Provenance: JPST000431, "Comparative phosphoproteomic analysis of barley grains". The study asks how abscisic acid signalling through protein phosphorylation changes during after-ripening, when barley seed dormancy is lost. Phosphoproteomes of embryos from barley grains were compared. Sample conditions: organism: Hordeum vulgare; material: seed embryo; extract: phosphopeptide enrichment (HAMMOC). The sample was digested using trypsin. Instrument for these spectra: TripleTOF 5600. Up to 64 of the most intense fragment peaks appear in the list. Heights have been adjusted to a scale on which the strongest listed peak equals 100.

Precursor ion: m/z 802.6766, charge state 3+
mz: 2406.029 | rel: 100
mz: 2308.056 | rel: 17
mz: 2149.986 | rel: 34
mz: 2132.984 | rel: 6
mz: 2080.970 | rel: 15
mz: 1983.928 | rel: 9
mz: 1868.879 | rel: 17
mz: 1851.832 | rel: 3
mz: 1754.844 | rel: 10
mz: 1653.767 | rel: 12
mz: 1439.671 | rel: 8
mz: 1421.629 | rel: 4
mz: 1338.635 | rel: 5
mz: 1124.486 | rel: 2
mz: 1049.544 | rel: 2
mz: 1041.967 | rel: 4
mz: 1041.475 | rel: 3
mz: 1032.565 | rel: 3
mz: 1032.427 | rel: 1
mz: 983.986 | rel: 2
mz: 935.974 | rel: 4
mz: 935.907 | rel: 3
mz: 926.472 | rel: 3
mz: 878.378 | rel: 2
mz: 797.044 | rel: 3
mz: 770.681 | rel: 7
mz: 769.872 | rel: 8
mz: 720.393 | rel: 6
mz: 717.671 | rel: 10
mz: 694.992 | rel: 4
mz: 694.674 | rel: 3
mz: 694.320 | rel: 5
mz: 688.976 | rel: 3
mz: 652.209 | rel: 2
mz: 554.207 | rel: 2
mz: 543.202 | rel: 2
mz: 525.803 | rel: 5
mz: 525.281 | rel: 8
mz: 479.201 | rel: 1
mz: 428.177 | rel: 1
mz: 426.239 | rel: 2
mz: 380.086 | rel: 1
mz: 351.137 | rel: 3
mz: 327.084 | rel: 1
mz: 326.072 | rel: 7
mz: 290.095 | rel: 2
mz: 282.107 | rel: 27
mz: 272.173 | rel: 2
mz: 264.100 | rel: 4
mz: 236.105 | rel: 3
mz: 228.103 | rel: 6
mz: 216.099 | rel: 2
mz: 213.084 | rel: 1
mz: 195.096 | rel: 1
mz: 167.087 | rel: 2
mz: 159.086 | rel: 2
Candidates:
1. SAS[Phospho]PDNTDVTC[Carbamidomethyl]EPTGHQTRPR (prob. 90%)
2. S[Phospho]ASPDNTDVTC[Carbamidomethyl]EPTGHQTRPR (prob. 10%)
PTMs: phosphorylation on S3 and carbamidomethylation on C11
Mass error: +0.5 ppm
Observed mass: 2405.008 Da
Residues whose order the peaks leave open: S1-A2, C11-E12, P13-T14, G15-R19, P20-R21
Matched peaks under the best match:
272.173,y2
326.072,b3
380.086,internal-S[Phospho]PD
426.239,y7^2
428.177,internal-PDNT
525.281,y9^2
652.209,b6
694.320,y18^3
769.872,y13^2
1049.544,y9
1124.486,y19^2
1338.635,y11
1439.671,y12
1653.767,y14
1754.844,y15
1851.832,y16-NH3
1868.879,y16
1983.928,y17
2080.970,y18
2149.986,y19-H3PO4
2406.029,p